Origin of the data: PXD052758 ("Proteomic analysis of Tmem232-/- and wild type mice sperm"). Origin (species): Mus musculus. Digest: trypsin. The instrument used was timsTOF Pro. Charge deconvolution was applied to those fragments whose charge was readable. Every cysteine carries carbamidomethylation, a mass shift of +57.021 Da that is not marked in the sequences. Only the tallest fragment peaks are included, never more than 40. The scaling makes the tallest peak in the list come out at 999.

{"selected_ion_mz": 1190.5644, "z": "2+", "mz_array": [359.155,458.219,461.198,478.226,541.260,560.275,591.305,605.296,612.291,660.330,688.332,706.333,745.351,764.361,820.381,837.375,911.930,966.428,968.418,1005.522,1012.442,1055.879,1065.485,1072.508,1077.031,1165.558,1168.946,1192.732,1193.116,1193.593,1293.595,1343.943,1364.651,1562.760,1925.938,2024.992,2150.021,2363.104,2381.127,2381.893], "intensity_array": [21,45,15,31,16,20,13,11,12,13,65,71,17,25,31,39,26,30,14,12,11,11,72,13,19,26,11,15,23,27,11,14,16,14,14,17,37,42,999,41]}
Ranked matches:
#1 TEQVTFGGP(+15.99)TAQ(-17.03)VVEMDLSDTR (40%)
Precursor neutral mass: 2379.114 Da
Marked peaks: 478.226: y4; 591.305: y5; 837.375: y7; 966.428: y8; 1065.485: y9; 2150.021: y20; 359.155: b3; 458.219: b4; 706.333: b6; 820.381: b8; 461.198: y4-NH3; 541.260: b5-H2O; 688.332: b6-H2O; 745.351: b7-H2O